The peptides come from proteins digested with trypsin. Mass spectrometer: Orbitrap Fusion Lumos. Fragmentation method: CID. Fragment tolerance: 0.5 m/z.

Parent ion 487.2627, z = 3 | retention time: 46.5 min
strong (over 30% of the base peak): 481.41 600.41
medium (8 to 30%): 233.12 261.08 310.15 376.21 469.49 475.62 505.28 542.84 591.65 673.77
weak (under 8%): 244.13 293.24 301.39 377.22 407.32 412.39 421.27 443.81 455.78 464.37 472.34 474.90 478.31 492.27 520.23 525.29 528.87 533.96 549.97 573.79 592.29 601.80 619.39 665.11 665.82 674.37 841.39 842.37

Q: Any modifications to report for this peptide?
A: Yes, it is modified: a TMT 6/10/11-plex tag on K11.

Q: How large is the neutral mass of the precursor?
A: Applying (m/z − 1.00728) × 3 yields 1458.766 Da.

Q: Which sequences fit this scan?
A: LFTDHGGLNEK(tmt)
ID confidence: 0.99

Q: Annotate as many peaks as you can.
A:
m/z 376.21: y1
m/z 505.28: y2
m/z 619.39: y3
m/z 310.15: y3++
m/z 492.27: y7++
m/z 549.97: y8++
m/z 600.41: y9++
m/z 673.77: y10++
m/z 261.08: b2
m/z 841.39: b8
m/z 421.27: b8++
m/z 478.31: b9++
m/z 542.84: b10++
m/z 469.49: b9-H2O++
m/z 233.12: a2
m/z 481.41: prec-H2O+++
m/z 377.22: y1 isotope
m/z 842.37: b8 isotope

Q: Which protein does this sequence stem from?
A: Paired mesoderm homeobox protein 2B (PHOX2B, Q99453), residues 85 to 95.